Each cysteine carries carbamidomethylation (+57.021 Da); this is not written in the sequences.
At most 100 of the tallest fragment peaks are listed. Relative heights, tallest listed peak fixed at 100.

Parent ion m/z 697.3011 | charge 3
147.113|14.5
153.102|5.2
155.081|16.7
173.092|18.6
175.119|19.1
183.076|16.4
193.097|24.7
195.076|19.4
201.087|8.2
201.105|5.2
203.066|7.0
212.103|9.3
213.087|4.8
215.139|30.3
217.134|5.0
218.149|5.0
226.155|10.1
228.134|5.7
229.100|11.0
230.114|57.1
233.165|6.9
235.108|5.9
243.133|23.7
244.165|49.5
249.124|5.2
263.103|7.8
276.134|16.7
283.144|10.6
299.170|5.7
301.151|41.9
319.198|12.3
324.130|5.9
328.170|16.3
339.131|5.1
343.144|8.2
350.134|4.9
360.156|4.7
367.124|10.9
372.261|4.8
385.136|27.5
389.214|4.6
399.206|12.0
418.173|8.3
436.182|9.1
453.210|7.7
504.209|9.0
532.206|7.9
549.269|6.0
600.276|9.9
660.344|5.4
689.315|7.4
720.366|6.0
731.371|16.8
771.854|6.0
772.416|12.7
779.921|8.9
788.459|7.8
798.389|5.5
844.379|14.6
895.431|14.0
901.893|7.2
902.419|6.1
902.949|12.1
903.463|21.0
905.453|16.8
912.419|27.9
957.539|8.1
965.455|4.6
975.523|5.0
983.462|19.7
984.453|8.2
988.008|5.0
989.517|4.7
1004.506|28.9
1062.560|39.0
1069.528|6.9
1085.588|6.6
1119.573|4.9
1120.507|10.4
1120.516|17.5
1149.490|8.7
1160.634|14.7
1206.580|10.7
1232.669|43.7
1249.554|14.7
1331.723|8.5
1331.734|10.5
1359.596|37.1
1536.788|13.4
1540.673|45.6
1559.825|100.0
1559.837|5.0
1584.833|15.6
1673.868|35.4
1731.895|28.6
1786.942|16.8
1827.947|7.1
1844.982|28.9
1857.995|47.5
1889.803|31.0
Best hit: EASDFYQEHASQPFYDR, secure, 99%
Elemental formula: C93H124N24O32
Calculated monoisotopic mass: 2088.8813 Da
Cleavages seen: 12 of 16
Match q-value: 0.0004
Stretches of unproven order: E1-A2, S11-P13, Y15-D16
Annotated peaks: y1 (175.119) | y3 (453.210) | y4 (600.276) | y7 (912.419) | y8 (983.462) | y9 (1120.516) | y10 (1249.554) | y11^2 (689.315) | y12 (1540.673) | y13^2 (844.379) | y14^2 (901.893) | y15 (1889.803) | b2 (201.087) | y3-NH3 (436.182) | y8-H2O (965.455) | y11-H2O (1359.596) | b2-H2O (183.076) | b4-H2O (385.136) | b5-H2O (532.206) | a2 (173.092) | internal SDF (350.134)

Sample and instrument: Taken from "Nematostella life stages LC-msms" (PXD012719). The biological material was derived from Nematostella vectensis. The peptides result from digestion with trypsin. Data acquired on Q Exactive. These are deconvoluted peaks, so an ion of higher charge, the precursor included, can appear at its 1+ m/z.